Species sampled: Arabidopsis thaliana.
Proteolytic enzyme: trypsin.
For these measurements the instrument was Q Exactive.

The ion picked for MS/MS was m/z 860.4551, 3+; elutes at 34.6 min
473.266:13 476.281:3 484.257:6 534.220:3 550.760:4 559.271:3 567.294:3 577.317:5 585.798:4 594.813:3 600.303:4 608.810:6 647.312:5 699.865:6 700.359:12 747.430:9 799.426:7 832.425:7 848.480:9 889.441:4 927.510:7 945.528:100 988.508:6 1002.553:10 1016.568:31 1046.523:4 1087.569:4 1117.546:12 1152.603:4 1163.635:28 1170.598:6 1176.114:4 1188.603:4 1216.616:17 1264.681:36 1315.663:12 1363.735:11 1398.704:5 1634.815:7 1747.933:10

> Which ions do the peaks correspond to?
y4 476.281 | y5 577.317 | y7 747.430 | y8 848.480 | y9 945.528 | y9 2+ 473.266 | y10 1016.568 | y11 1163.635 | y12 1264.681 | y13 1363.735 | y17 1747.933 | y22 2+ 1176.114 | b5 534.220 | b6 647.312 | b7 832.425 | b10 1117.546 | b10 2+ 559.271 | b11 1216.616 | b11 2+ 608.810 | b12 1315.663 | b15 1634.815 | y9-H2O 927.510 | b10-NH3 2+ 550.760 | b11-CH4SO 1152.603 | b11-NH3 2+ 600.303 | b13-H2O 1398.704 | b13-H2O 2+ 699.865 | b13-NH3 2+ 700.359 | PGMVV internal 484.257

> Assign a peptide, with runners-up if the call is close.
VETGM[Oxidation]IK[Carbamidomethyl]PGMVVTFAPTGLTTEVK
ID confidence: strong, 90%
Next best: n/a